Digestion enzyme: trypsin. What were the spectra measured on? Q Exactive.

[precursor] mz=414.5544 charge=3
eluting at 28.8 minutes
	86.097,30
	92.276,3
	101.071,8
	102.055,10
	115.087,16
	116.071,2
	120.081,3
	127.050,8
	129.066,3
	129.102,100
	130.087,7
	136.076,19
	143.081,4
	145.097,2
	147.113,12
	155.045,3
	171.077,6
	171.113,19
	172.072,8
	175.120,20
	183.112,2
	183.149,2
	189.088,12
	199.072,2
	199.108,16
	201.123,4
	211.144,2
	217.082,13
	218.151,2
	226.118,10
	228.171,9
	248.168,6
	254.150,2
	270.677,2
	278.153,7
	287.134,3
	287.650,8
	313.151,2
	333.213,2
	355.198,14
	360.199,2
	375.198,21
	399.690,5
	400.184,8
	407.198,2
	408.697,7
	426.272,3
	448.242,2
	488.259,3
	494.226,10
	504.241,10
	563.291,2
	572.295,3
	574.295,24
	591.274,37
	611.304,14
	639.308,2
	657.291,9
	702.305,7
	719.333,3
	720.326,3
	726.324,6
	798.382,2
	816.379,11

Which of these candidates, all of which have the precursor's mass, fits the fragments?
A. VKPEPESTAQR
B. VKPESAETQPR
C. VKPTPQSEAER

C, VKPTPQSEAER. How many b and y ions match? 2 for A, 2 for B and 9 for C.

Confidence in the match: confident
Fragment ions:
591.274: y5
375.198: y3
175.120: y1
816.379: y7
102.055: imm E
504.241: y4
228.171: b2
400.184: y7-NH3^2+
101.071: imm Q
702.305: y6-NH3
408.697: y7^2+
399.690: y7-H2O^2+
426.272: b4
287.134: y2-NH3
719.333: y6
798.382: y7-H2O
313.151: PQS internal
211.144: b2-NH3